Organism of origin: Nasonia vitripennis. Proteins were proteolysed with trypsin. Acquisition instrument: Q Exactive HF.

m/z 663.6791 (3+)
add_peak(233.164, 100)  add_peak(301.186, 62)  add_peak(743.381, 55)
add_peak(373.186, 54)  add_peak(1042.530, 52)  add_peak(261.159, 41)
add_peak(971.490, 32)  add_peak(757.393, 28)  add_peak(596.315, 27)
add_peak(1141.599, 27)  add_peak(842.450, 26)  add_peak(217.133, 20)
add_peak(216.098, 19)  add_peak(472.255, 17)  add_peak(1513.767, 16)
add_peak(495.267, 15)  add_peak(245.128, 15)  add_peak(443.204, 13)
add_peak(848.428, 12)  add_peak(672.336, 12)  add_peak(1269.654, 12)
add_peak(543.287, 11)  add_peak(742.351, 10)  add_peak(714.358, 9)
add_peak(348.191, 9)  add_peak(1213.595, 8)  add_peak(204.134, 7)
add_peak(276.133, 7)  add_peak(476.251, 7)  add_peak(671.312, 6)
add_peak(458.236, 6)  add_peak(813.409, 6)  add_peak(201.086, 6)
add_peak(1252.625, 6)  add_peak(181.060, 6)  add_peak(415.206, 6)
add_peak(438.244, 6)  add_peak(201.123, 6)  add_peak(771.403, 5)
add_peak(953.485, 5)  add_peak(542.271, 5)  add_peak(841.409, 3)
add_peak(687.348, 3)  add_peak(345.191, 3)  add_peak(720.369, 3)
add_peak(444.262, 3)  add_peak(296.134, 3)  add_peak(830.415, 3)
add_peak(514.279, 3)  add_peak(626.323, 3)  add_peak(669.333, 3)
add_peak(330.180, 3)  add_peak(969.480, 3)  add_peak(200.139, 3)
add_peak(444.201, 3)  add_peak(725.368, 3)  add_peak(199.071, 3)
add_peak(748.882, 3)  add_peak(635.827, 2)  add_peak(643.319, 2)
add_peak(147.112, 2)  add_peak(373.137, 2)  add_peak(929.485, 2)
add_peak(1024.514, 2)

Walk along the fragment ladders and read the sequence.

Since the precursor at m/z 663.6791 has charge 3+, its neutral mass is 1988.015 Da.

We read the y series from the C-terminus, starting from water plus a proton (19.018):
y1 147.112: +128.094 = K
y2 204.134: +57.022 = G
y3 301.186: +97.052 = P
y4 438.244: +137.058 = H
y5 495.267: +57.023 = G
y6 596.315: +101.048 = T
y7 743.381: +147.066 = F
y8 842.450: +99.069 = V
y9 971.490: +129.040 = E
y10 1042.530: +71.040 = A
y11 1141.599: +99.069 = V
y12 1269.654: +128.055 = Q
y14 1513.767: +244.113 = tentatively F + P, or L/I + M, order unknown
Mass difference, last y ion to MH+: 475.26 = a gap (residues unknown)

Stepping through the b ions from the N-terminus, beginning from a proton (1.007):
b2 261.159: +260.152 = tentatively F + L/I, order unknown
b3 348.191: +87.032 = S
b4 476.251: +128.060 = Q
b6 720.369: +244.118 = tentatively F + P, or L/I + M, order unknown
b7 848.428: +128.059 = Q

Combined: <260.152>SQ<244.118>QVAEVFTGHPGK. These steps give only the mass of each gap.

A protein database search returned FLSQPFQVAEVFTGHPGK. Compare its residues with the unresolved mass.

Gap 260.152 -> FL (260.152)
Gap 244.118 -> PF (244.121)
The peptide's calculated mass is 1988.016 Da.

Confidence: 99%
Peaks accounted for: 147.112 [y1], 204.134 [y2], 301.186 [y3], 438.244 [y4], 495.267 [y5], 596.315 [y6], 743.381 [y7], 842.450 [y8], 971.490 [y9], 1042.530 [y10], 1141.599 [y11], 1269.654 [y12], 1513.767 [y14], 757.393 [y14 2+], 261.159 [b2], 348.191 [b3], 476.251 [b4], 720.369 [b6], 848.428 [b7], 725.368 [y7-H2O], 953.485 [y9-H2O], 1024.514 [y10-H2O], 1252.625 [y12-NH3], 626.323 [y12-H2O 2+], 748.882 [y14-NH3 2+], 330.180 [b3-H2O], 458.236 [b4-H2O], 830.415 [b7-H2O], 929.485 [b8-H2O], 233.164 [a2], 201.086 [int(AE)], 201.123 [int(LS)], 216.098 [int(SQ)], 217.133 [int(PF-CO)], 245.128 [int(PF)], 276.133 [int(FQ)], 296.134 [int(TGH)], 373.186 [int(QPF)], 443.204 [int(FTGH)], 472.255 [int(PFQV)], 543.287 [int(PFQVA)], 672.336 [int(PFQVAE)]